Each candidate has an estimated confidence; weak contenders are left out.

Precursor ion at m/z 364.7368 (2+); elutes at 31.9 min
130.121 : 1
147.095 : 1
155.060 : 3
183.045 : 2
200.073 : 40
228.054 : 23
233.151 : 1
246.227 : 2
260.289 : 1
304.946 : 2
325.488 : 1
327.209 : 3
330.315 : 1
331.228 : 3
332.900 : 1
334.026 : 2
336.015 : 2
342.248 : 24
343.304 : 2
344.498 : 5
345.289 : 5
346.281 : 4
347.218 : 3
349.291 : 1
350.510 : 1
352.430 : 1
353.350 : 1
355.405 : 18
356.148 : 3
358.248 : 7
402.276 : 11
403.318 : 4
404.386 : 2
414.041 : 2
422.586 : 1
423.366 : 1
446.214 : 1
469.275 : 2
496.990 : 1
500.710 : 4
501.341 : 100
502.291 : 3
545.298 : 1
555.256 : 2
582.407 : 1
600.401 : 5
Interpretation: (+57.02)-AVVAALK
Confidence: good, 90%
Close rivals: none
Formula: C33H61N9O9
Calculated mass: 727.4592 Da
Precursor error: -0.2 ppm
Explained intensity: 40%
Bond coverage: 5 of 6
From protein: Dihydrolipoyllysine-residue succinyltransferase component of 2-oxoglutarate dehydrogenase complex (odhB, P16263)
Species: Bacillus subtilis
Order not fixed by the main ion series: L6-K7
Fragment annotation: y3 331.23; y4 402.28; y5 501.34; y6 600.40; b3 327.21; b5 469.28

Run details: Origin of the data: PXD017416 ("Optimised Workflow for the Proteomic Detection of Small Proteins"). Organism(s): Bacillus subtilis subsp. subtilis str. 168. Sample conditions: strain: 168 trp+; material: cells; extract: Lys-C digest; method: LTQ Orbitrap Elite, CID. The fragments were produced by CID.